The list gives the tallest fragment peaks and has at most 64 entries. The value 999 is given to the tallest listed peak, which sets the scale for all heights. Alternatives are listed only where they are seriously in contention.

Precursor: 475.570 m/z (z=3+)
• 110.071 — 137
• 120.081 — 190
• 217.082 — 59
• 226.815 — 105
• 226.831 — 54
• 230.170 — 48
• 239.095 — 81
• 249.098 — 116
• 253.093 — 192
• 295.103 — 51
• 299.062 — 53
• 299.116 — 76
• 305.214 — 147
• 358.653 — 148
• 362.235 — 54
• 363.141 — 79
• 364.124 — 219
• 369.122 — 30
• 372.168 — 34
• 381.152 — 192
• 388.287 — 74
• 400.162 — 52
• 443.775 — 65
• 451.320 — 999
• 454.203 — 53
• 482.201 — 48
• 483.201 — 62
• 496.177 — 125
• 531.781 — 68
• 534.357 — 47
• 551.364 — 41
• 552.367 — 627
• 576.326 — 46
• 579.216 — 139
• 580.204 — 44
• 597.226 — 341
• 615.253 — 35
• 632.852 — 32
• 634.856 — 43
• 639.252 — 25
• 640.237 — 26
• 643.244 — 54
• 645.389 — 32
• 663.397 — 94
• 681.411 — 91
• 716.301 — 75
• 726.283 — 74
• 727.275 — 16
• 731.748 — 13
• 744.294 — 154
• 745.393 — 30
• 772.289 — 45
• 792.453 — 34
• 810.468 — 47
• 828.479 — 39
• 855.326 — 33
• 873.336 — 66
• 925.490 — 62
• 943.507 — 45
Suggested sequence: TDQHDFETK(tmtpro)
Probability correct: 99%
Modifications: a TMTpro tag on K9
Monoisotopic mass: 1423.6904 Da
Explained intensity: 71%
Bonds covered: 6 of 8
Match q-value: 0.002
Taxon: Bdellovibrio bacteriovorus
Observed mass: 1423.688 Da
Marked peaks:
110.071	H immonium
120.081	F immonium
217.082	b2
253.093	HD internal
299.116	b5^2+
305.214	whole tag
381.152	DQH internal
400.162	HDF internal
451.320	y1
454.203	a4
482.201	b4
496.177	DQHD internal
531.781	y6-H2O^2+
534.357	y2-H2O
552.367	y2
579.216	b5-H2O
580.204	b5-NH3
597.226	b5
663.397	y3-H2O
681.411	y3
716.301	a6
726.283	b6-H2O
727.275	b6-NH3
744.294	b6
810.468	y4-H2O
828.479	y4
855.326	b7-H2O
873.336	b7
925.490	y5-H2O
943.507	y5

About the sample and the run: Cleavage enzyme: trypsin. Recorded on Orbitrap Fusion Lumos.